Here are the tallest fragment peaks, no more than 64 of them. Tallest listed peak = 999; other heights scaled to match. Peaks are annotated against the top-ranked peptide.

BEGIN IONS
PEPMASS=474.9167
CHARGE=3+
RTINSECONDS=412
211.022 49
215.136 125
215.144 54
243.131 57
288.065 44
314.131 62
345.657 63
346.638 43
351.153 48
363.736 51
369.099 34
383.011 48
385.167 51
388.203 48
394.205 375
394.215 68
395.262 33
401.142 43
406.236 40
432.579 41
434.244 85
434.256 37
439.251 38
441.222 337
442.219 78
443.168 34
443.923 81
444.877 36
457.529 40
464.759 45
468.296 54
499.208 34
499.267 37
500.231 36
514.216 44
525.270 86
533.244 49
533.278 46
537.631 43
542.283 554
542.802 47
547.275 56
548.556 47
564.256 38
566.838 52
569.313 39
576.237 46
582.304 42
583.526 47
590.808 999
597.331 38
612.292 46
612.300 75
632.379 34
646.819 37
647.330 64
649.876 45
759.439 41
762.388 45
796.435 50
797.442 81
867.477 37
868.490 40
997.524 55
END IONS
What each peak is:
- 215.136: a2
- 243.131: b2
- 394.205: y10^3+
- 434.244: y7^2+
- 441.222: y3
- 533.278: y9-H2O^2+
- 542.283: y9^2+
- 569.313: y4
- 582.304: y10-NH3^2+
- 590.808: y10^2+
- 612.300: int(PSEANI)
- 646.819: y11-NH3^2+
- 796.435: y6
- 867.477: y7
Potential peptides: {"LEPSEANIKHER": "99%"}
Formula: C60H99N19O21 | Precursor mass error: +1.4 ppm | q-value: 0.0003 | Source protein: Endonuclease/exonuclease/phosphatase family domain-containing protein 1 (Eepd1, Q3TGW2) | Protein positions: 558-569 | Organism: Mus musculus | Residues the ladder does not order: L1-E2, S4-E5, N7-I8, H10-R12

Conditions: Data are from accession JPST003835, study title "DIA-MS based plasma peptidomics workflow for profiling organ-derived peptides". The sample was sourced from Mus musculus. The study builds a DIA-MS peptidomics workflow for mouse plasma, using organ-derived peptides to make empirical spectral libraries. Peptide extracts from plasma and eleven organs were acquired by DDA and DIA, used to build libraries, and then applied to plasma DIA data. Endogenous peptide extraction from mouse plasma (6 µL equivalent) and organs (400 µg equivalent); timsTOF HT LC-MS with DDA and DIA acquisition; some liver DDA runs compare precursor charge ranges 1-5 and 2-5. Recorded for this sample: material: muscle; extract: endogenous peptide extract. These are peptides measured without any protease digest. The instrument was timsTOF HT.